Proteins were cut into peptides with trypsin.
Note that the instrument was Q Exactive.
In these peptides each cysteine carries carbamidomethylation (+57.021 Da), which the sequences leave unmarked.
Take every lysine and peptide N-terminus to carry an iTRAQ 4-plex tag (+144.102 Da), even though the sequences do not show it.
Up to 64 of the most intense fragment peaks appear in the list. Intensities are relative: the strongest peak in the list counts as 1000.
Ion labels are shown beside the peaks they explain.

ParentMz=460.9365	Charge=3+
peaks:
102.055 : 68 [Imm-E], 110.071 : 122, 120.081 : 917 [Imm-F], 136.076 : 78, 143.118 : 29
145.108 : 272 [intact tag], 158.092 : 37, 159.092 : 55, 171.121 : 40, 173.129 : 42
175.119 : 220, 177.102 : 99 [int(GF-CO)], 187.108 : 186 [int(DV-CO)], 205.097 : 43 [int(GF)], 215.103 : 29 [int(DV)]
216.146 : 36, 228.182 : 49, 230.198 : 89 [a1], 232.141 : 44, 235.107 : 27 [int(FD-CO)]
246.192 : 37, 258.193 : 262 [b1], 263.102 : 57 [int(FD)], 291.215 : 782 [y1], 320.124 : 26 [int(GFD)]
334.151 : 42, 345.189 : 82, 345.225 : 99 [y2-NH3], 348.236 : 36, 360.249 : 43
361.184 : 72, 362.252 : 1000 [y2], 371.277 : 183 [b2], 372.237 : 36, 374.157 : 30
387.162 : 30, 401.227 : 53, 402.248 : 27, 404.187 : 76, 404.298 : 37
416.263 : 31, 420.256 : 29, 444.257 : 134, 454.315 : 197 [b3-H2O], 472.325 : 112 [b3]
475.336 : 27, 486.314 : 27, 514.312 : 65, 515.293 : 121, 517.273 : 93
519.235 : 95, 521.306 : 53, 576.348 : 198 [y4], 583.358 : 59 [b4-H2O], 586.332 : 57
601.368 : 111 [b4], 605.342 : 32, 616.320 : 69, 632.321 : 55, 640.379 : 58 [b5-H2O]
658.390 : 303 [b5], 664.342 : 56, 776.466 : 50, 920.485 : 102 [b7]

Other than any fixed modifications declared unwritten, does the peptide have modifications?
No reportable modification.

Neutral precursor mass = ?
It comes to 1379.788 Da, via (m/z − 1.00728) × 3.

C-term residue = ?
Lysine, written K.

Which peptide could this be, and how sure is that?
{"IITEGFDVAK": 0.99}

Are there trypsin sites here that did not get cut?
No missed sites.